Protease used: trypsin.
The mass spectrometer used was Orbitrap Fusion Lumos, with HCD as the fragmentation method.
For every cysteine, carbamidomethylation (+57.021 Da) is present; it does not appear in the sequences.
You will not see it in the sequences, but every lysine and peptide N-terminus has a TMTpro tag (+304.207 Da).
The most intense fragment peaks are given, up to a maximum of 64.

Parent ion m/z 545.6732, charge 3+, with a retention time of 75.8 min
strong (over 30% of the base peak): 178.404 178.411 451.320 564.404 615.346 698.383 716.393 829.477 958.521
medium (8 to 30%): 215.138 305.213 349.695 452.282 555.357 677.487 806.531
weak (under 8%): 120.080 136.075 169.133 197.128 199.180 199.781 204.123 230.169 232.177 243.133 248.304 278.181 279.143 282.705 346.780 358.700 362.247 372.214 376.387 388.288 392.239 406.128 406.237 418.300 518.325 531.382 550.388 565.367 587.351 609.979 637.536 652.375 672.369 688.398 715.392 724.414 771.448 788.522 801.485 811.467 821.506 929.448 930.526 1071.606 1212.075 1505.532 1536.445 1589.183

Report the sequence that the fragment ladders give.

For the precursor at m/z 545.6732 in charge state 3+, the neutral mass is 1633.998 Da.

Start at 19.018 (water plus a proton) and follow the y series from the C-terminus:
y1 451.320: +432.302 = K(+304.21)
y2 564.404: +113.084 = L/I
y3 677.487: +113.083 = L/I
y4 806.531: +129.044 = E
From the last y ion up to MH+: 828.47 = an open gap

b series, N-terminal end first, starting from the mass of a proton (1.007):
b1 452.282: +451.275 = F with the terminal +304.21
b2 615.346: +163.064 = Y
b3 716.393: +101.047 = T
b4 829.477: +113.084 = L/I
b5 958.521: +129.044 = E
b6 1071.606: +113.085 = L/I
Taking water and the last b ion from MH+ leaves 545.39 = tentatively K(+304.21) + L/I, order unknown

We match the spectrum to FYTIEILK, calculated mass 1633.994 Da. Caveat: nothing in these steps tells L from I.

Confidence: 0.99
What each peak is: y1 (451.320); y2 (564.404); y2++ (282.705); y3 (677.487); y4 (806.531); b1 (452.282); b2 (615.346); b3 (716.393); b4 (829.477); b5 (958.521); b6 (1071.606); y4-H2O (788.522); b3-H2O (698.383); b4-H2O (811.467); a2 (587.351); a3 (688.398); a4 (801.485); a5 (930.526); internal TI-H2O (197.128); internal TI (215.138); internal IE (243.133); imm. F (120.080); imm. Y (136.075); cleaved tag (305.213)